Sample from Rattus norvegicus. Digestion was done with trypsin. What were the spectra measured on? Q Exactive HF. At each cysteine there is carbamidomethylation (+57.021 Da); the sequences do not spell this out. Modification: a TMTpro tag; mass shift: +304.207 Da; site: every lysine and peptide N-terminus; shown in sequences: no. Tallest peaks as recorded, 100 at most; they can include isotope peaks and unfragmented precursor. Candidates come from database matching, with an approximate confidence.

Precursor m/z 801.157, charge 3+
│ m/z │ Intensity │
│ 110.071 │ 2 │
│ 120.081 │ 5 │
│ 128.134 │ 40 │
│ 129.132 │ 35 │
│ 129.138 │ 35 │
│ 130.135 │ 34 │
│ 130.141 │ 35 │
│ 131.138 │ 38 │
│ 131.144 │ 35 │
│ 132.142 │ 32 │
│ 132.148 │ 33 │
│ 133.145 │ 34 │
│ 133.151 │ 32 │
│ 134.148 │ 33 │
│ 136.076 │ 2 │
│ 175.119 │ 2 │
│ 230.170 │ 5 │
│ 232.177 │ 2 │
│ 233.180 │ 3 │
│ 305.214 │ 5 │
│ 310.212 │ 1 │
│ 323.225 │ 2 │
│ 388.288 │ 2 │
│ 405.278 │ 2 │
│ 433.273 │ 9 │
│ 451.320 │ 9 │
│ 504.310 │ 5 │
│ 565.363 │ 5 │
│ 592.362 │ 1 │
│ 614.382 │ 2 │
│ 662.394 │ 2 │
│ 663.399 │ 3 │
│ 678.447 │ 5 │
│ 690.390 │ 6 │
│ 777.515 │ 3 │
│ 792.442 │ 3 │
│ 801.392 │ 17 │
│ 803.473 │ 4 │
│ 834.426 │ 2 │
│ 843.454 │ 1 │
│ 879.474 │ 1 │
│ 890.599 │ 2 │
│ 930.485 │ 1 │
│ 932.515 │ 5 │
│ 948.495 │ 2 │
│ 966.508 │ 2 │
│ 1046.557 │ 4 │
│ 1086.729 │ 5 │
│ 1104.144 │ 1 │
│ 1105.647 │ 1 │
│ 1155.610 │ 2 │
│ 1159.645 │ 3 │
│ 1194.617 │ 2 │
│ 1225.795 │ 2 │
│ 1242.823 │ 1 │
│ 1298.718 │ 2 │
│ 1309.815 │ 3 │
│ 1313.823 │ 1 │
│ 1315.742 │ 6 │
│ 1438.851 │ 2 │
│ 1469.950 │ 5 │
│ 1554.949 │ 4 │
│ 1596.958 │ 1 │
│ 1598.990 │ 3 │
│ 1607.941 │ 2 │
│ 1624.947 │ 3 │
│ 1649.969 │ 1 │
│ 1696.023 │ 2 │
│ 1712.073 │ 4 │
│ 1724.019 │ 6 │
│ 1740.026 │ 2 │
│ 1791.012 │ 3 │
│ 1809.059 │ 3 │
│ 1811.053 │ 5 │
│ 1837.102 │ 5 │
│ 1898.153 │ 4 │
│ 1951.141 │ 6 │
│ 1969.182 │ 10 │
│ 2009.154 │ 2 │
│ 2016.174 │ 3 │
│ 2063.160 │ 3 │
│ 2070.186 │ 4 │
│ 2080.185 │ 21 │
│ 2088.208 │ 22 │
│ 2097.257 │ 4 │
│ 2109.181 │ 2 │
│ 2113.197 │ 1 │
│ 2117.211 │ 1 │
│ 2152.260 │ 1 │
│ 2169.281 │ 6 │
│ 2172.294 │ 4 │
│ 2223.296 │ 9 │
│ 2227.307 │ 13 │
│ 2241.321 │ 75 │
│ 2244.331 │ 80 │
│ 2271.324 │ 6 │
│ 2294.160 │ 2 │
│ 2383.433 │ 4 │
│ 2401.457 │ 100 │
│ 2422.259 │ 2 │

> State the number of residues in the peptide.
Its length is 15 residues.

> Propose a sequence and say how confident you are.
QAWLENIRPVLVINK
Match confidence: 99%

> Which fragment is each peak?
reporter (128.13), reporter (129.13), reporter (129.14), reporter (130.14), reporter (130.14), reporter (131.14), reporter (131.14), reporter (132.14), reporter (132.15), reporter (133.15), reporter (133.15), reporter (134.15), whole tag (305.21), int. PVL (310.21), a1+ (405.28), b1+ (433.27), y1+ (451.32), b2+ (504.31), y2+ (565.36), a3+ (662.39), y3+ (678.45), b3+ (690.39), y4+ (777.52), b4+ (803.47), y5+ (890.60), b5+ (932.52), b6+ (1046.56), y7+ (1086.73), b7+ (1159.65), y8-NH3+ (1225.80), y8+ (1242.82), b8-NH3+ (1298.72), b8+ (1315.74), y10+ (1469.95), a11+ (1596.96), y11+ (1598.99), b11+ (1624.95), a12+ (1696.02), y12+ (1712.07), b12+ (1724.02), b13+ (1837.10), y13+ (1898.15), b14+ (1951.14), y14+ (1969.18), p+ (2401.46)

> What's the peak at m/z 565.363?
m/z 565.363 is due to y2+, that is, the last 2 residues (NK), charge 1+.

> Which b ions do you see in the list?
b1, b2, b3, b4, b5, b6, b7, b8, b11, b12, b13 and b14.